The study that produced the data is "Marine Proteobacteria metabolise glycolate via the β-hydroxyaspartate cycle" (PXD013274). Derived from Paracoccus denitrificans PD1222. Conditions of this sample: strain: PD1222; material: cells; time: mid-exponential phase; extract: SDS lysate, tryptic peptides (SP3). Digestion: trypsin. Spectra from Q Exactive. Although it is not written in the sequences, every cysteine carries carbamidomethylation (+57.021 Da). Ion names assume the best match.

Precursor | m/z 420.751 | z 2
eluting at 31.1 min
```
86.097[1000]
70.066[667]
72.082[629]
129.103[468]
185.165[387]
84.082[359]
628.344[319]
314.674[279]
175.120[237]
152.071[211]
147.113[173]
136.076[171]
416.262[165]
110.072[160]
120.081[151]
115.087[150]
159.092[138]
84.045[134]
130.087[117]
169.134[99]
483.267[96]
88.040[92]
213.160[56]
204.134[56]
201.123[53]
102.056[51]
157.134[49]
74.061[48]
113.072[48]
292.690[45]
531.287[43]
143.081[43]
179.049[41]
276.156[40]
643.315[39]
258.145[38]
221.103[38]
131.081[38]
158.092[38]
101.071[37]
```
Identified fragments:
ion	m/z
y1 +R	175.120
y3 +QL	416.262
y4 +D	531.287
y5 +P	628.344
y5(2+)	314.674
b2 +VI	213.160
y1-17	158.092
a2	185.165
imm(P)	70.066
imm(V)	72.082
imm(Q-17)	84.045
imm(L/I)	86.097
imm(D)	88.040
imm(Q)	101.071
Peptide: VIPDQLR (confidence 90%)
PTMs: none
Elemental formula: C37H65N11O11
Monoisotopic mass: 839.4865 Da
Intensity explained: 58%
Bond coverage: 4 of 6
Organism: Paracoccus denitrificans